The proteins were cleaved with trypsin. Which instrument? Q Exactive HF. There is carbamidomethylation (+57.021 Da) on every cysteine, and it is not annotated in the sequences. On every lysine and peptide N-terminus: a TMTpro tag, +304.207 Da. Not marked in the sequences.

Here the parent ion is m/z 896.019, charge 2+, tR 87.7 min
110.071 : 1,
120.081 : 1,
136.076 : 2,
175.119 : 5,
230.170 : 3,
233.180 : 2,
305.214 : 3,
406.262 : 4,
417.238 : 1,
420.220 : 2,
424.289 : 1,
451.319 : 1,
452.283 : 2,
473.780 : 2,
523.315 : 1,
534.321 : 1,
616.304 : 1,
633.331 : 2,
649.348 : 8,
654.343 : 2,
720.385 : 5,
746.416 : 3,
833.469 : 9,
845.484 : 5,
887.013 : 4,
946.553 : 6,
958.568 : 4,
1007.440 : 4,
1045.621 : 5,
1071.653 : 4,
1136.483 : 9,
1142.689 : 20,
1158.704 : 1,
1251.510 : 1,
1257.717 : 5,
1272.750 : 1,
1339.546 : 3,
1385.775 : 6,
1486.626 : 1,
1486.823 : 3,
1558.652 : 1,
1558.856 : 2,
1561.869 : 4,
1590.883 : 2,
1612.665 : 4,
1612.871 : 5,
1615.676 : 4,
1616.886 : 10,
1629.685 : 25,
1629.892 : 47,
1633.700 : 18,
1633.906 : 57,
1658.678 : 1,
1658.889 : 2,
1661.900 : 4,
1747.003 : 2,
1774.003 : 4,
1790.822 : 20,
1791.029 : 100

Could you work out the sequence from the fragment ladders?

The precursor ion at m/z 896.019 carries charge 2+, so its neutral mass is 1790.023 Da.

y series, read from the C-terminus, starting from water plus a proton (19.018):
y1 175.119: +156.101 = R
y? 420.220: +245.101 = tentatively M + N, order unknown
y? 633.331: +213.111 = tentatively G + R, or N + V, order unknown
y? 746.416: +113.085 = L/I
y? 845.484: +99.068 = V
y? 958.568: +113.084 = L/I
y? 1071.653: +113.085 = L/I
y? 1142.689: +71.036 = A
y? 1257.717: +115.028 = D
y? 1385.775: +128.058 = Q
Subtract the last y ion from the whole peptide (MH+): 405.26 = T with the terminal +304.21

For the b series, read from the N-terminus and start from a proton (1.007):
b1 406.262: +405.255 = T with the terminal +304.21
b2 534.321: +128.059 = Q
b3 649.348: +115.027 = D
b4 720.385: +71.037 = A
b5 833.469: +113.084 = L/I
b6 946.553: +113.084 = L/I
b7 1045.621: +99.068 = V
b8 1158.704: +113.083 = L/I
b9 1272.750: +114.046 = N

Across the two ladders, b 1272.750 to the complement of y 420.220: 99.07 = V

Result: TQDALLVLNV<gap 245.101>R, incomplete where a mass is shown. I and L are not distinguished.

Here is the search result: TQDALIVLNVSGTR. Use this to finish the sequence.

245.101 = SGT (calculated 245.101)
Peptide mass: 1790.022 Da (calculated).

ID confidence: 99%
Interpreted peaks: 175.12 (y1), 420.22 (y4), 633.33 (y6), 746.42 (y7), 845.48 (y8), 958.57 (y9), 1071.65 (y10), 1142.69 (y11), 1257.72 (y12), 1385.78 (y13), 406.26 (b1), 534.32 (b2), 649.35 (b3), 720.39 (b4), 833.47 (b5), 946.55 (b6), 1045.62 (b7), 1158.70 (b8), 1272.75 (b9), 616.30 (y6-NH3), 887.01 (precursor-H2O 2+), 1791.03 (precursor), 305.21 (tag ion)